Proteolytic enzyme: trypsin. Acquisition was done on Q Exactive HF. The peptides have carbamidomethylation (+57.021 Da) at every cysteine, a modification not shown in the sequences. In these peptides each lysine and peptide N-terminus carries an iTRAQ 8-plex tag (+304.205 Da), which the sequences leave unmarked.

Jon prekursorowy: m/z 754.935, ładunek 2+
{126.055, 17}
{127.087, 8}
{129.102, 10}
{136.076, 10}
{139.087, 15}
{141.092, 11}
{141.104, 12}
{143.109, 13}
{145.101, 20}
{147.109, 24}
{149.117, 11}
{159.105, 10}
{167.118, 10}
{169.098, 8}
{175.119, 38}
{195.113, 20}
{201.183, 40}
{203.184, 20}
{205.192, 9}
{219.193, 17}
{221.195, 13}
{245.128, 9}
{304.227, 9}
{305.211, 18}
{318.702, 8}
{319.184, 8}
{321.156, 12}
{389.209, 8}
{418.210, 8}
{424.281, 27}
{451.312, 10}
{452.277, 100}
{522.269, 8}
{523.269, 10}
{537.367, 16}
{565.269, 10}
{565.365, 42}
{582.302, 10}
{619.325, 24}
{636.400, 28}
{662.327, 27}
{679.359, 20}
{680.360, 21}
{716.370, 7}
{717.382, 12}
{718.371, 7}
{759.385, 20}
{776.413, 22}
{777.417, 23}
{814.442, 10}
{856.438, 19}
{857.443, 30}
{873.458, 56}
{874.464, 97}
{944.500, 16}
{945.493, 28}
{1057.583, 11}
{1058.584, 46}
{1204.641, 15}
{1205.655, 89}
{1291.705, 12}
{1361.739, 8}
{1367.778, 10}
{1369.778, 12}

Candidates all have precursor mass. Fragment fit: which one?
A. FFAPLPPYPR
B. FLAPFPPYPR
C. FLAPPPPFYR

C, FLAPPPPFYR.

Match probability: 90%
Assigned peaks:
y1+: 175.12
y4+: 582.30
y5+: 679.36
y6+: 776.41
y7+: 873.46
y8+: 944.50
y9+: 1057.58
b1+: 452.28
b2+: 565.37
b3+: 636.40
y2-NH3+: 321.16
y4-NH3+: 565.27
y5-NH3+: 662.33
y6-NH3+: 759.39
y7-NH3+: 856.44
a1+: 424.28
a2+: 537.37
Y immonium: 136.08
tag ion: 305.21